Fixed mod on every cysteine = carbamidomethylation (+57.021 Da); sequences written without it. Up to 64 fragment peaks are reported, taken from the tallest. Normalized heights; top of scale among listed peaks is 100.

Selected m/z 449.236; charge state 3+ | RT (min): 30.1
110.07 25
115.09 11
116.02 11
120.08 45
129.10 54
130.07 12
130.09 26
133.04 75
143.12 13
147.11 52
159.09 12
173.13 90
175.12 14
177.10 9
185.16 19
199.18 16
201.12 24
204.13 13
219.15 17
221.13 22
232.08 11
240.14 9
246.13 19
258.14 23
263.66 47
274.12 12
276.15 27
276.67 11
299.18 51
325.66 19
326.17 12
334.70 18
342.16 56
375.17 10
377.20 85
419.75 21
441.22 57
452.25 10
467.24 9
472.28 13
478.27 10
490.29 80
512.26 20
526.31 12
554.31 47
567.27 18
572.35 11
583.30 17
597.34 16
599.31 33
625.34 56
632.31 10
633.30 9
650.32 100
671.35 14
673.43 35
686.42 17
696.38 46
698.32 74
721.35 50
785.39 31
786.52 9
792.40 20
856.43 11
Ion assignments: {"147.11": "y1+", "276.15": "y2+", "377.20": "y3+", "490.29": "y4+", "650.32": "y5+", "325.66": "y5++", "721.35": "y6+", "792.40": "y7+", "342.16": "b3+", "441.22": "b4+", "554.31": "b5+", "625.34": "b6+", "696.38": "b7+", "129.10": "y1-H2O+", "130.09": "y1-NH3+", "258.14": "y2-H2O+", "472.28": "y4-H2O+", "632.31": "y5-H2O+", "633.30": "y5-NH3+", "177.10": "a2+", "232.08": "AC internal", "246.13": "CL-CO internal", "274.12": "CL internal", "375.17": "CLT internal", "110.07": "Imm-H", "120.08": "Imm-F", "133.04": "Imm-C(cam)"}
Candidate: GFHVIAACLTEK (prob. 0.99)
PTMs: only the fixed ones; Chemical formula: C60H96N16O17S; Explained intensity: 57%; Residues whose order the peaks leave open: G1-H3

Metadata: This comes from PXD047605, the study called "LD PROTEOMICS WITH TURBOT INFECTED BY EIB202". The sample analysed here came from Scophthalmus maximus. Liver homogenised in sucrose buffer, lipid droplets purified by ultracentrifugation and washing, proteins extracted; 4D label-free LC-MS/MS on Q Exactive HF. The sample: material: liver lipid droplets; time: 48 hours post-injection; treatment: PBS injection (control). The proteins were cleaved with trypsin. Measured on Q Exactive HF (HCD).